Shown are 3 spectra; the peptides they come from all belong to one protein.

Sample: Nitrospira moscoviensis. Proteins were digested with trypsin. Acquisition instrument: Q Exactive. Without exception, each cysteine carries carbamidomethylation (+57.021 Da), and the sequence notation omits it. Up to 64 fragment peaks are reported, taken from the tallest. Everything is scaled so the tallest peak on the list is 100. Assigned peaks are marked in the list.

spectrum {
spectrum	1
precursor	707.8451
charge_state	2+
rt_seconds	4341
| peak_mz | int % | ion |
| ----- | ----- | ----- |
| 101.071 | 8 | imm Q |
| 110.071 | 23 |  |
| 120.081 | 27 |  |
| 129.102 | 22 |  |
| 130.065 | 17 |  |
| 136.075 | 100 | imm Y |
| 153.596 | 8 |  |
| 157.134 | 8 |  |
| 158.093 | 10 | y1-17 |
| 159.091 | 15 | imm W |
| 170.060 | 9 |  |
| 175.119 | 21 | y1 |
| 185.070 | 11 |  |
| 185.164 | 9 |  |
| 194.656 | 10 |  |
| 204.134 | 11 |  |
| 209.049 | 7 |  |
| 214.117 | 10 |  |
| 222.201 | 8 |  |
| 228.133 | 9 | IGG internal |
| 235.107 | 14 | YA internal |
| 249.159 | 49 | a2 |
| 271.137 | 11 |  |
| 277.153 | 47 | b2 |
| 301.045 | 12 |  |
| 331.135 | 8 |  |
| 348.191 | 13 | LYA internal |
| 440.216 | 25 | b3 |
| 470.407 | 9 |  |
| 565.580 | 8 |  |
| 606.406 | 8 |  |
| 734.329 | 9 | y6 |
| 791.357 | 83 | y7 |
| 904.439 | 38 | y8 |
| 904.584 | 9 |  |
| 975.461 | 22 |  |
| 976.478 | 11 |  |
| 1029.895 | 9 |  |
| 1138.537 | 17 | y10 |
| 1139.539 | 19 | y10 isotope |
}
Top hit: YLYAIGGGQMWR (0.99)

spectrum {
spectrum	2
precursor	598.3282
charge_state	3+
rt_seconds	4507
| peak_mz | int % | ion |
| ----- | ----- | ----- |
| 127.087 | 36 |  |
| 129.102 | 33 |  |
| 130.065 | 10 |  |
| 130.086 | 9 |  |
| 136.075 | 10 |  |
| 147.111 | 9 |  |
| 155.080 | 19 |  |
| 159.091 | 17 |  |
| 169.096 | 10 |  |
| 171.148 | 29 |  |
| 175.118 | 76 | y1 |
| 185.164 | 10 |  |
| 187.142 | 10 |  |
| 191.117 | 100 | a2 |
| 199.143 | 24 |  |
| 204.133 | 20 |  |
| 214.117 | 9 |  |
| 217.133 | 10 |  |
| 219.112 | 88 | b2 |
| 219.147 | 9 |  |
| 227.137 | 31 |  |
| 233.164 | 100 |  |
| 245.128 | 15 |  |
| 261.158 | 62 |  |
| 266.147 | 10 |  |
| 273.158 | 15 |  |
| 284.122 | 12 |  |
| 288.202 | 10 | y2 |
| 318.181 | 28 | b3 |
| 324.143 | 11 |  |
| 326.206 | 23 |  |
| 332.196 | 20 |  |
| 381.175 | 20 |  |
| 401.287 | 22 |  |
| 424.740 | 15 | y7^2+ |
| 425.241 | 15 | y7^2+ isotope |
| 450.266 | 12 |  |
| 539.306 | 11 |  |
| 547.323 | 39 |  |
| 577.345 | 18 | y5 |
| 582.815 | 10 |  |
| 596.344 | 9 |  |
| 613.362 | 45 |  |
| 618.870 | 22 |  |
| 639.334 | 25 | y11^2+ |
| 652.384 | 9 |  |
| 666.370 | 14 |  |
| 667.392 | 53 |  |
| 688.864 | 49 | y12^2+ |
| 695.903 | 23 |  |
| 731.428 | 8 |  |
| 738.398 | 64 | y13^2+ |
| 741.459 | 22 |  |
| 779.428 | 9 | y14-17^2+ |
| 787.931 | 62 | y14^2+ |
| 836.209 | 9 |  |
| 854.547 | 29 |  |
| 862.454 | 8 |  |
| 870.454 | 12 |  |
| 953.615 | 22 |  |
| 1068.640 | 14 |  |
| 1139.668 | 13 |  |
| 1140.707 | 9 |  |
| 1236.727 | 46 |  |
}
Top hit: AFVVVNSIDRDAFALR (0.99)
Probably mixed in: LFAAGPPADVLKPDILR, charge 3, m/z 598.35; its peaks: 261.158 [b2], 332.196 [b3], 401.287 [y3], 613.362 [y5], 741.459 [y6], 854.547 [y7], 953.615 [y8], 1068.640 [y9], 1139.668 [y10], 1236.727 [y11]

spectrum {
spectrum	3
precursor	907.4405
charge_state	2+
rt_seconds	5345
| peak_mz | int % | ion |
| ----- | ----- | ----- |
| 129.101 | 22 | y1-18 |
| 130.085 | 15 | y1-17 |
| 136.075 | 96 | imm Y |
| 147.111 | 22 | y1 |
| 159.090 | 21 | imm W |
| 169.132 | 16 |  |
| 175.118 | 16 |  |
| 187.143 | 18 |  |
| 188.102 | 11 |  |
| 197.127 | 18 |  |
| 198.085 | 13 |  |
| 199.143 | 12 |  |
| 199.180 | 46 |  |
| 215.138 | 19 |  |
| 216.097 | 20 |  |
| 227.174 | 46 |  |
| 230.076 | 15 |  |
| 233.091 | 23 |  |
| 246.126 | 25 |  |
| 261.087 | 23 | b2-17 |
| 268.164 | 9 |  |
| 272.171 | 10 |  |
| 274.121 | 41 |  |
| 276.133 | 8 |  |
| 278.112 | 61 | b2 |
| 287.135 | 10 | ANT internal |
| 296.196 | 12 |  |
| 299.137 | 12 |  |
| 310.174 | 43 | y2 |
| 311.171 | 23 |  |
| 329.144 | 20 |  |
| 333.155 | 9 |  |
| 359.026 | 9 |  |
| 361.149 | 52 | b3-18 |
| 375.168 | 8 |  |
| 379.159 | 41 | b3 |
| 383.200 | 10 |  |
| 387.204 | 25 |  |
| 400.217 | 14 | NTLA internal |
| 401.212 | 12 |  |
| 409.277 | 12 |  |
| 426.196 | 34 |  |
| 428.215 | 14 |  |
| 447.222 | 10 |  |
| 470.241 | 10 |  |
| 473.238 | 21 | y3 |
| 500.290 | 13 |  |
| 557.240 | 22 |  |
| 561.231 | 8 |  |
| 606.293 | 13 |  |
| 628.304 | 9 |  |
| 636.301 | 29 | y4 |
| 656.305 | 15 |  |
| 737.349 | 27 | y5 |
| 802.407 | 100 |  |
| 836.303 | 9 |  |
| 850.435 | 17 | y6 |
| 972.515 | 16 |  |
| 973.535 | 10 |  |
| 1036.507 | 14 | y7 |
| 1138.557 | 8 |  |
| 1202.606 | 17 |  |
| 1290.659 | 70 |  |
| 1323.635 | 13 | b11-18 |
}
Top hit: YNTLANTWITYYYK (0.99)
Probably mixed in: LIICITEGIPVNDMVK, charge 2, m/z 907.99; its peaks: 227.174 [b2], 500.290 [b4], 606.293 [y5], 802.407 [y7], 972.515 [y9], 1202.606 [y11]

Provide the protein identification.
Fibronectin type-III domain-containing protein (NITMOv2_3374, A0A0K2GFN6).

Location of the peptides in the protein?
YLYAIGGGQMWR (254-265), AFVVVNSIDRDAFALR (359-374), YNTLANTWITYYYK (663-676).

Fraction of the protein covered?
The peptides include 42 of the 779 residues of the protein (5%).